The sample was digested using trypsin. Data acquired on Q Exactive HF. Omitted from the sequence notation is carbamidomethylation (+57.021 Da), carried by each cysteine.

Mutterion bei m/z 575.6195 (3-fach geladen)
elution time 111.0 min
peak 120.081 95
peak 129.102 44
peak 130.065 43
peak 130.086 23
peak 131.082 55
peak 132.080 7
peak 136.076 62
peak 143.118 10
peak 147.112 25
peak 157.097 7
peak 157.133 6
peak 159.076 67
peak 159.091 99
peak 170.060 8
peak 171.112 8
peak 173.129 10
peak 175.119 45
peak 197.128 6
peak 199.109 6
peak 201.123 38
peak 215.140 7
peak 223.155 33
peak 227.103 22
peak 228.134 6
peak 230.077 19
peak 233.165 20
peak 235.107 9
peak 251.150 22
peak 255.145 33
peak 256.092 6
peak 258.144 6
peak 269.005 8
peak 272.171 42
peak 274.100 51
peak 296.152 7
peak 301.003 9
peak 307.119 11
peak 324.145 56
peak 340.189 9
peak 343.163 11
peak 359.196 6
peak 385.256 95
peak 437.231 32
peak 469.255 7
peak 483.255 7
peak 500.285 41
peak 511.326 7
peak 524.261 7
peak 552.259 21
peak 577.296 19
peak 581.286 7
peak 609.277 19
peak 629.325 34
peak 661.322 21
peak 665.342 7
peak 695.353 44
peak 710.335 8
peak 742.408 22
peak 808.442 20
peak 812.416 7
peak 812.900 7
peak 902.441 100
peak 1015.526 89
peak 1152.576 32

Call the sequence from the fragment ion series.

A precursor at m/z 575.6195 with charge 3+ means a neutral mass of 1723.837 Da.

From a start of water plus a proton (19.018), the y ions read from the C-terminal end:
y1 175.119: +156.101 = R
y2 272.171: +97.052 = P
y3 385.256: +113.085 = L/I
y4 500.285: +115.029 = D
y5 629.325: +129.040 = E
y6 742.408: +113.083 = L/I
y7 902.441: +160.033 = C(+57.02)
y8 1015.526: +113.085 = L/I
y9 1152.576: +137.050 = H
Subtracting the last y ion from MH+: 572.27 = an unresolved gap

The b ions, taken from the N-terminus, build up from a proton (1.007):
b2 159.076: +158.069 = a gap, perhaps A + S, or G + T
b3 274.100: +115.024 = D
b(n) 710.335: +436.235 = an unresolved gap

Given the precursor mass, the b ion at 274.100 and the y ion at 1152.576 break bonds that are 299.18 apart: a gap, perhaps L/I + W

That gives [158.069]D[299.18]HLCLEDLPR; these steps do not settle the rest. L is written for L/I.

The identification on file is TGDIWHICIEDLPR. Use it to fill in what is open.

TG weighs 158.069, for the gap of 158.069.
IW weighs 299.163, for the gap of 299.18.
Total: 1723.835 Da calculated, 1723.837 Da from the precursor.

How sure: almost certain, 99%
Peak labels: 131.082 a2 | 159.076 b2 | 159.091 imm(W) | 175.119 y1 | 223.155 int HI-CO | 251.150 int HI | 255.145 y2-NH3 | 256.092 b3-H2O | 272.171 y2 | 274.100 b3 | 296.152 int WH-CO | 324.145 int WH | 385.256 y3 | 437.231 int IWH | 483.255 y4-NH3 | 500.285 y4 | 524.261 int HICI | 552.259 int DIWH | 629.325 y5 | 661.322 y10-NH3++ | 710.335 b6 | 742.408 y6 | 902.441 y7 | 1015.526 y8 | 1152.576 y9